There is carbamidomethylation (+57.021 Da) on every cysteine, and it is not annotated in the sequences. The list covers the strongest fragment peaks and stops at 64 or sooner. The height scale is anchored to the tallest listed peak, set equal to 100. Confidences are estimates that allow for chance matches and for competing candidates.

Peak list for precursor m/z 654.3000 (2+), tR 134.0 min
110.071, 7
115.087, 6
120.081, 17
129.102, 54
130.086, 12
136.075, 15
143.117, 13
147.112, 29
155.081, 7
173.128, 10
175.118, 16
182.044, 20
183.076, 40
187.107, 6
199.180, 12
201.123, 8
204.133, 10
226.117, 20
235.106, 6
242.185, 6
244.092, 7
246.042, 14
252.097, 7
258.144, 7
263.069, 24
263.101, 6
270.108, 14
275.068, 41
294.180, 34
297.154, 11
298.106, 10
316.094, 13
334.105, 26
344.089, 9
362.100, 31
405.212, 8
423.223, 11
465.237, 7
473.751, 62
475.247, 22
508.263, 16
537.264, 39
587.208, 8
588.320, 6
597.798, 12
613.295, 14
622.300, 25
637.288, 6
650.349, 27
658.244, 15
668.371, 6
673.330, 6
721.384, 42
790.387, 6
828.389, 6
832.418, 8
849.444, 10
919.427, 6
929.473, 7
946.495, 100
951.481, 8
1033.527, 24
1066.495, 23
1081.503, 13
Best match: [+27.9949]-DMSPQALNEFK (prob. 0.90)
Mods: formylation on the N-terminus
Formula: C56H86N14O20S
Monoisotopic mass: 1306.5864 Da
Precursor error: -0.7 ppm
Intensity explained: 61%
Bonds covered: 9 of 10
Observed mass: 1306.585 Da
Order not shown by the fragments: D1-M2
Assigned peaks:
110.071, 7 = ?
115.087, 6 = ?
120.081, 17 = Imm-F
129.102, 54 = y(1)-H2O
130.086, 12 = y(1)-NH3
136.075, 15 = ?
143.117, 13 = ?
147.112, 29 = y(1)
155.081, 7 = ?
173.128, 10 = ?
175.118, 16 = ?
182.044, 20 = ?
183.076, 40 = ?
187.107, 6 = ?
199.180, 12 = ?
201.123, 8 = ?
204.133, 10 = ?
226.117, 20 = int PQ
235.106, 6 = ?
242.185, 6 = ?
244.092, 7 = int NE
246.042, 14 = ?
252.097, 7 = ?
258.144, 7 = ?
263.069, 24 = ?
263.101, 6 = ?
270.108, 14 = ?
275.068, 41 = b(2)
294.180, 34 = y(2)
297.154, 11 = int PQA
298.106, 10 = ?
316.094, 13 = ?
334.105, 26 = a(3)
344.089, 9 = b(3)-H2O
362.100, 31 = b(3)
405.212, 8 = y(3)-H2O
423.223, 11 = y(3)
465.237, 7 = y(8)-NH3^2
473.751, 62 = y(8)^2
475.247, 22 = ?
508.263, 16 = y(9)-H2O^2
537.264, 39 = y(4)
587.208, 8 = b(5)
588.320, 6 = ?
597.798, 12 = ?
613.295, 14 = ?
622.300, 25 = ?
637.288, 6 = ?
650.349, 27 = y(5)
658.244, 15 = b(6)
668.371, 6 = ?
673.330, 6 = ?
721.384, 42 = y(6)
790.387, 6 = ?
828.389, 6 = ?
832.418, 8 = y(7)-NH3
849.444, 10 = y(7)
919.427, 6 = ?
929.473, 7 = y(8)-NH3
946.495, 100 = y(8)
951.481, 8 = ?
1033.527, 24 = y(9)
1066.495, 23 = ?
1081.503, 13 = ?

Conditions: The digest was prepared with trypsin. Setup: Q Exactive, HCD.